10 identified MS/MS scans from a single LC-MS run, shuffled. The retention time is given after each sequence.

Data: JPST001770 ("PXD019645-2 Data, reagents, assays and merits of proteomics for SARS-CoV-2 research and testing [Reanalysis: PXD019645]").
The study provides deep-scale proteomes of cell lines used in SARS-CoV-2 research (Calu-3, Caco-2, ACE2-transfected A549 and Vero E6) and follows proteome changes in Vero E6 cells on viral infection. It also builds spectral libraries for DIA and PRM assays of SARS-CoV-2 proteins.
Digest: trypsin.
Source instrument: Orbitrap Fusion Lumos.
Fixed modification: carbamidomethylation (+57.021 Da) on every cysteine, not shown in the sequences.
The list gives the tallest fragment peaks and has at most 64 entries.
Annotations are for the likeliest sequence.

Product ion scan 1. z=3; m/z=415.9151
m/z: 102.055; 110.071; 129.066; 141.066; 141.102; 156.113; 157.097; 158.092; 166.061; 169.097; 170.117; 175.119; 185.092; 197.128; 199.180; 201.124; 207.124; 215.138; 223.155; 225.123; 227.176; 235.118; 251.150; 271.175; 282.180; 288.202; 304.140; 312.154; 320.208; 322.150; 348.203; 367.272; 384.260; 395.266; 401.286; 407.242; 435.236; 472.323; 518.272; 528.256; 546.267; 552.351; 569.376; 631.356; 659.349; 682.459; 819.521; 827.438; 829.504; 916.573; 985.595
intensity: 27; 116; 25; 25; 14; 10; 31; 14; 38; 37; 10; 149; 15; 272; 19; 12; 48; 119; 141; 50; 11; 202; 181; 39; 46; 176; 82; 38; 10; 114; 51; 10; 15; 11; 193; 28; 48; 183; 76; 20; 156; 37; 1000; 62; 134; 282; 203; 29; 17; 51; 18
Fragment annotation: a1 102.055, H immonium 110.071, internal-PA-CO 141.102, internal-SP-CO 157.097, y1-NH3 158.092, internal-PA 169.097, y1 175.119, internal-SP 185.092, internal-LI-CO 199.180, internal-LS 201.124, internal-PH-CO 207.124, a2 215.138, internal-HL-CO 223.155, b2-H2O 225.123, internal-LI 227.176, internal-PH 235.118, internal-HL 251.150, y2-NH3 271.175, internal-LPA 282.180, y2 288.202, internal-SPH-H2O 304.140, b3-H2O 312.154, internal-SPH 322.150, internal-PHL 348.203, y3-NH3 384.260, internal-LPAL 395.266, y3 401.286, internal-LSPH 435.236, y4 472.323, b5-H2O 546.267, y5-NH3 552.351, y5 569.376, b6-H2O 659.349, y6 682.459, y7 819.521, b8-H2O 827.438, y8 916.573, y9-H2O 985.595
Candidates: {"ELSPHLPALIR": "99%"}
RT: 11.1 min

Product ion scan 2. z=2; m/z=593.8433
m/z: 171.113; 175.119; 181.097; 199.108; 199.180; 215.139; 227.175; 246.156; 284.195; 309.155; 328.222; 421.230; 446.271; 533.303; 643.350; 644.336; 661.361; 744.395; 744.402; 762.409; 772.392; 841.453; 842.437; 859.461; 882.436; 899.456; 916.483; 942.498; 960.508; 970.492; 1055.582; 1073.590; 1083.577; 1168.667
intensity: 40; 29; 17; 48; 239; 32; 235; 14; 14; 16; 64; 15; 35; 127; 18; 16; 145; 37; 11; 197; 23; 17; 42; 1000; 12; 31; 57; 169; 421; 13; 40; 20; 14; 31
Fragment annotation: internal-TP-CO 171.113, y1 175.119, internal-TP-H2O 181.097, internal-TP 199.108, a2 199.180, internal-LT 215.139, b2 227.175, y2 246.156, b3 328.222, y8-H2O++ 421.230, y4 446.271, y5 533.303, y6-H2O 643.350, y6-NH3 644.336, y6 661.361, y7-H2O 744.402, y7 762.409, y8-H2O 841.453, y8-NH3 842.437, y8 859.461, y9-H2O 942.498, y9 960.508, y10-H2O 1055.582, y10 1073.590
Candidates: {"LLTPTQSSLAR": "99%"}
RT: 8.3 min

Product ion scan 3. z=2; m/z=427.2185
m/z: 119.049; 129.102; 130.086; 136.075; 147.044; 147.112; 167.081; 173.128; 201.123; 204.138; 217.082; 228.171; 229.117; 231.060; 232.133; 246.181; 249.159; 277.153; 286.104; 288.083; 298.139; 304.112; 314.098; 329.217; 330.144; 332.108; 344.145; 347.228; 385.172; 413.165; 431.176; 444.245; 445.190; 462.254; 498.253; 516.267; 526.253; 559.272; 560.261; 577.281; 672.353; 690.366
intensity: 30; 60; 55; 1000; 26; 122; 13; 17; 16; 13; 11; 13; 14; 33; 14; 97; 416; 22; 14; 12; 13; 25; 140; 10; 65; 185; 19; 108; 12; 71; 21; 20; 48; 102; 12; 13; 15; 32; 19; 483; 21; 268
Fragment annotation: y1-H2O 129.102, y1-NH3 130.086, Y immonium 136.075, y1 147.112, internal-TV-CO 173.128, internal-TV 201.123, internal-DT 217.082, y2-H2O 228.171, internal-ID 229.117, internal-DD 231.060, y2 246.181, a2 249.159, b2 277.153, internal-DDT-H2O 314.098, y3-H2O 329.217, internal-DDT 332.108, internal-IDD 344.145, y3 347.228, internal-DDTV 431.176, y4-H2O 444.245, internal-IDDT 445.190, y4 462.254, y5-H2O 559.272, y5 577.281, y6-H2O 672.353, y6 690.366
Candidates: {"YIDDTVK": "99%"}
RT: 5.4 min

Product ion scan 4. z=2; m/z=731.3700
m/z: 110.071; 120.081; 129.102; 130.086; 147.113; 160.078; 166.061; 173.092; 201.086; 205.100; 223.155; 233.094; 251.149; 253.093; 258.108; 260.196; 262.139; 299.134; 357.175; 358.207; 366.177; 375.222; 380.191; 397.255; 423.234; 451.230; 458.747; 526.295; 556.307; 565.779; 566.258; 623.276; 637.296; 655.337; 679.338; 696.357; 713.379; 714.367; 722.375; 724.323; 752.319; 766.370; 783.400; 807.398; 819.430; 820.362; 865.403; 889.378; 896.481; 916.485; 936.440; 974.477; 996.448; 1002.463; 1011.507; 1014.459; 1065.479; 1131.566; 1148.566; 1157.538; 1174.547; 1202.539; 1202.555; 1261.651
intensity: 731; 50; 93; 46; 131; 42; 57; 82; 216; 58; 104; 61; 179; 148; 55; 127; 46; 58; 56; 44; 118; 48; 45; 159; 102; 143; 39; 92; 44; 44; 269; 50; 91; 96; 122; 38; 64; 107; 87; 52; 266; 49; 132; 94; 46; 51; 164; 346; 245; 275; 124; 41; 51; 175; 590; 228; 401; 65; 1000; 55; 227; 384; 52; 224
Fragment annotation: H immonium 110.071, y1-H2O 129.102, y1-NH3 130.086, y1 147.113, a2 173.092, b2 201.086, internal-IH-CO 223.155, internal-IH 251.149, internal-HD 253.093, internal-QE 258.108, y2 260.196, internal-DLQ 357.175, internal-IHD 366.177, internal-EIH 380.191, y3 397.255, a4 423.234, b4 451.230, y4 526.295, y9-H2O++ 565.779, b5 566.258, y5 655.337, b6 679.338, y6-NH3 766.370, y6 783.400, b7 807.398, y7 896.481, b8 936.440, y8 1011.507, b9 1065.479, y9 1148.566, a10 1174.547, b10 1202.539, y10 1261.651
Candidates: {"AEIHDLQEEHIK": "99%"}
RT: 5.5 min

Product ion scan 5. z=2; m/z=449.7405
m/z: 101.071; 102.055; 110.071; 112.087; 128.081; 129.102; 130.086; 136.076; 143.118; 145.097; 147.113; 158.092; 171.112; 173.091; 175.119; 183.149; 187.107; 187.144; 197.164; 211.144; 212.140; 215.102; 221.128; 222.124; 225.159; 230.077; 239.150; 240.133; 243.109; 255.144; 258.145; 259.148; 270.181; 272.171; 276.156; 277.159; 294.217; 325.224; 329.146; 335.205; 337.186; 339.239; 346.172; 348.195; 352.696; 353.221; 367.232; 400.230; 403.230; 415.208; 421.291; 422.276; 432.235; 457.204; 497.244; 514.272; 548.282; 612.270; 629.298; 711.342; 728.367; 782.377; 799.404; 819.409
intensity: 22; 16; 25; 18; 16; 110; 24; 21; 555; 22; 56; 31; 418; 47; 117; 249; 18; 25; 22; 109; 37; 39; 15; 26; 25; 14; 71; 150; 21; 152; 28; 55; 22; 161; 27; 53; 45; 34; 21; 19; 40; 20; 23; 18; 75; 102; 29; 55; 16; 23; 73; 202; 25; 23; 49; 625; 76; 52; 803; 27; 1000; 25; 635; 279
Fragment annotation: Q immonium 101.071, R-NH3 immonium 112.087, a2 143.118, y1-NH3 158.092, b2 171.112, y1 175.119, internal-VD-CO 187.107, internal-VD 215.102, internal-DN 230.077, internal-NQ 243.109, y2-NH3 255.144, b3 270.181, y2 272.171, internal-VDN 329.146, y3 400.230, internal-VDNQ 457.204, y4-NH3 497.244, y4 514.272, y5-NH3 612.270, y5 629.298, y6-NH3 711.342, y6 728.367, y7-NH3 782.377, y7 799.404
Candidates: {"VAVDNQPR": "99%"}
RT: 3.4 min

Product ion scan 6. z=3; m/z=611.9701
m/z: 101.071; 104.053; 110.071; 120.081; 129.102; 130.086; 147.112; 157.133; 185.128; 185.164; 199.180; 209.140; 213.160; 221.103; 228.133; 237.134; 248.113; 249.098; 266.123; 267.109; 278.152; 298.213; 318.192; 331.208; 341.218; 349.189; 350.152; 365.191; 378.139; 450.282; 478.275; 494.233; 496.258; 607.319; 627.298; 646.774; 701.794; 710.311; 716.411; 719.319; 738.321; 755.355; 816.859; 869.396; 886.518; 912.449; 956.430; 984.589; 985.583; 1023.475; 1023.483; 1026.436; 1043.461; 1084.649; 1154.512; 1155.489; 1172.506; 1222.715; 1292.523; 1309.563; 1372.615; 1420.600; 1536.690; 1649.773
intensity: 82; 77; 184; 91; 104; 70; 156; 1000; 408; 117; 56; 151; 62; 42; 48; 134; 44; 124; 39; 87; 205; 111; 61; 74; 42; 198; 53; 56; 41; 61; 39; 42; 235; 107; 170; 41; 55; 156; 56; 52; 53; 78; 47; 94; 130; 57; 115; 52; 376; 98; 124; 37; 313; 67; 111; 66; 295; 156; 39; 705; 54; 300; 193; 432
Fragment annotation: Q immonium 101.071, M immonium 104.053, H immonium 110.071, F immonium 120.081, y1-H2O 129.102, y1-NH3 130.086, y1 147.112, a2 157.133, b2 185.128, internal-LV-CO 185.164, internal-LV 213.160, internal-VQ 228.133, internal-HE-H2O 249.098, internal-QH 266.123, internal-HE 267.109, y2 278.152, b3 298.213, internal-LVQ 341.218, y3 349.189, internal-MFA 350.152, internal-VQH 365.191, internal-LVQH 478.275, internal-VQHE 494.233, y4 496.258, y5 627.298, y11-NH3++ 646.774, y12-H2O++ 710.311, y12++ 719.319, y6 755.355, y7 869.396, y8 956.430, y9-NH3 1026.436, y9 1043.461, y10 1172.506, y11 1309.563, y12-NH3 1420.600, y13 1536.690, y14 1649.773
Candidates: {"ALLVQHESSNQMFAMK": "99%"}
RT: 9.7 min

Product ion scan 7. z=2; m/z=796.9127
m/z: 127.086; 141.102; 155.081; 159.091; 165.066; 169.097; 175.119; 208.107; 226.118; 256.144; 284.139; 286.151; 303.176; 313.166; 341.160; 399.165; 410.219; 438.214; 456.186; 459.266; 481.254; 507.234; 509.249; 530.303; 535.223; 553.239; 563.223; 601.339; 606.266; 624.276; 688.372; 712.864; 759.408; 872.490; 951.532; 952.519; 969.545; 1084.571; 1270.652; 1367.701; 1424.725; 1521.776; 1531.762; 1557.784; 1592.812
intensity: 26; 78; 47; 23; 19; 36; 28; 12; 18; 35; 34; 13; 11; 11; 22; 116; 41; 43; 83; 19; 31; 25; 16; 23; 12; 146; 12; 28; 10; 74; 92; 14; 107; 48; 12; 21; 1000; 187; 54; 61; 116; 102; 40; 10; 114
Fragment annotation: internal-PG-CO 127.086, a2 141.102, internal-PG 155.081, W immonium 159.091, b2 169.097, y1 175.119, b3-H2O 208.107, b3 226.118, internal-PW-CO 256.144, internal-PW 284.139, y2-NH3 286.151, y2 303.176, internal-GPW 341.160, internal-PWD 399.165, internal-PGPW 438.214, internal-GPWD 456.186, y4 459.266, a5 481.254, b5 509.249, y5 530.303, internal-PGPWD 553.239, y6 601.339, b6-H2O 606.266, b6 624.276, y7 688.372, y14++ 712.864, y8 759.408, y9 872.490, y10-H2O 951.532, y10-NH3 952.519, y10 969.545, y11 1084.571, y12 1270.652, y13 1367.701, y14 1424.725, y15 1521.776, parent 1592.812
Candidates: {"APGPWDPLASAAGVQR": "99%"}
RT: 12.8 min

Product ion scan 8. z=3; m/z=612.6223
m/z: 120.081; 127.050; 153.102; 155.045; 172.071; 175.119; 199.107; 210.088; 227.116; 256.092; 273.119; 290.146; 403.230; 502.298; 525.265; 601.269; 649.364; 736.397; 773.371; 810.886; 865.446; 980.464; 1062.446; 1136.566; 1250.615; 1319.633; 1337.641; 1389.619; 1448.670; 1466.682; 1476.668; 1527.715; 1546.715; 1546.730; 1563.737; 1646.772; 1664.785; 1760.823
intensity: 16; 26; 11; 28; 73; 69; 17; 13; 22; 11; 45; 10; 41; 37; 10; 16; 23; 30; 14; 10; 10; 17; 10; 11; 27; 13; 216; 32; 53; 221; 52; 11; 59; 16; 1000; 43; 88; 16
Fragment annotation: F immonium 120.081, b2-NH3 155.045, b2 172.071, y1 175.119, internal-TP 199.107, b3-NH3 256.092, b3 273.119, y2 290.146, y3 403.230, y4 502.298, y5 649.364, y6 736.397, y13-H2O++ 773.371, y7 865.446, y8 980.464, y9 1136.566, y10 1250.615, y11-H2O 1319.633, y11 1337.641, y12-H2O 1448.670, y12 1466.682, b14 1546.715, y13 1563.737, y14-H2O 1646.772, y14 1664.785, y15-H2O 1760.823
Candidates: {"GNTPESNRDESFVIDR": "99%"}
RT: 7.1 min

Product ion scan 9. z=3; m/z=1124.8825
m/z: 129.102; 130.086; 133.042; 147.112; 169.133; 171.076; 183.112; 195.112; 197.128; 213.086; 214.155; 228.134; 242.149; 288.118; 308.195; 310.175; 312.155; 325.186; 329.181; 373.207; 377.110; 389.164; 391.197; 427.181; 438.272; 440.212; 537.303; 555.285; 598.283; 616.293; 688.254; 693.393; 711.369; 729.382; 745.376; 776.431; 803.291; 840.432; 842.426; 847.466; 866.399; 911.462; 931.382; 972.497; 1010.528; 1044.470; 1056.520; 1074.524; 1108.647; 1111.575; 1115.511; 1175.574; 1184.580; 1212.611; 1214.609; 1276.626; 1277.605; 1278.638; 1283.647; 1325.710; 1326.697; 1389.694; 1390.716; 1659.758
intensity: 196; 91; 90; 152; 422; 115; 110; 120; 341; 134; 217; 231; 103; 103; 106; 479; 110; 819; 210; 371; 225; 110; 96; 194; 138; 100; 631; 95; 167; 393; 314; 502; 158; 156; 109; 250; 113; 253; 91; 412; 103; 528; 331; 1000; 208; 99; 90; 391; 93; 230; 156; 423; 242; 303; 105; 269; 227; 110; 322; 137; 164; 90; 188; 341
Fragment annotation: y1-H2O 129.102, y1-NH3 130.086, C(cam) immonium 133.042, y1 147.112, internal-PV-CO 169.133, internal-PV 197.128, internal-DP 213.086, internal-QL-CO 214.155, b3 228.134, internal-QL 242.149, internal-SEA 288.118, y2 310.175, internal-PDV 312.155, internal-PVQ 325.186, b4 329.181, internal-CTD 377.110, internal-TSEA 389.164, internal-NIY 391.197, internal-DPDV 427.181, internal-PVQL 438.272, internal-DPVQ 440.212, y4 537.303, b7-H2O 598.283, b7 616.293, y6 693.393, b8-H2O 711.369, b8 729.382, y7-CH4SO 776.431, y7 840.432, y8-CH4SO 847.466, y8 911.462, b10 972.497, y9-CH4SO 1010.528, y9 1074.524, y10-CH4SO 1111.575, y10 1175.574, b12 1184.580, y11 1276.626, b13 1283.647, y12-CH4SO 1325.710, y12 1389.694, b16 1659.758
Candidates: {"GAVTSEALKDPDVCTDPVQLTTYAM(+15.99)GVNIYK": "99%"}
RT: 13.6 min

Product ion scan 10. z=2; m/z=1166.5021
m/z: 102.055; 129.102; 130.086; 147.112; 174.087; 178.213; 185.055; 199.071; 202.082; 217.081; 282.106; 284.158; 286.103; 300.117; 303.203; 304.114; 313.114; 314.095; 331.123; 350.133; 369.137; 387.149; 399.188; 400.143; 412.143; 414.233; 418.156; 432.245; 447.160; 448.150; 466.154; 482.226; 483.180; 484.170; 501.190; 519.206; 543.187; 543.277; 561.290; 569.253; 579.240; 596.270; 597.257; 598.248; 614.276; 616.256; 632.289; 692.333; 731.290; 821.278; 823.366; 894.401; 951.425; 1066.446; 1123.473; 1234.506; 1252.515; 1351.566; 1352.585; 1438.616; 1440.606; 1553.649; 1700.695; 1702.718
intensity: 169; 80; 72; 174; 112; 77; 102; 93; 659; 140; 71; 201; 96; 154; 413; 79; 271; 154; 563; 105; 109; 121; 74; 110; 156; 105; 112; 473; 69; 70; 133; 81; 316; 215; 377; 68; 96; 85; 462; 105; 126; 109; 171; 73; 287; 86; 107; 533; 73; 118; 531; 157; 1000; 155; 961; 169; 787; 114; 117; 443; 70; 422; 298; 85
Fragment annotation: E immonium 102.055, y1-H2O 129.102, y1-NH3 130.086, y1 147.112, a2 174.087, b2-NH3 185.055, internal-SE-H2O 199.071, b2 202.082, internal-SE 217.081, internal-SES-H2O 286.103, y3 303.203, internal-SES 304.114, b3-H2O 313.114, b3-NH3 314.095, b3 331.123, internal-FDS 350.133, b4-H2O 400.143, y4-H2O 414.233, b4 418.156, y4 432.245, b5-H2O 501.190, b5 519.206, y5-H2O 543.277, y5 561.290, b6-H2O 614.276, b6 632.289, y6 692.333, y7 823.366, y9 951.425, y10 1066.446, y11 1123.473, y12-H2O 1234.506, y12 1252.515, y13 1351.566, b14 1438.616, y15 1553.649, y16 1700.695
Candidates: {"NSESTLFDSVEGDGAMMEEGVK": "99%"}
RT: 13.6 min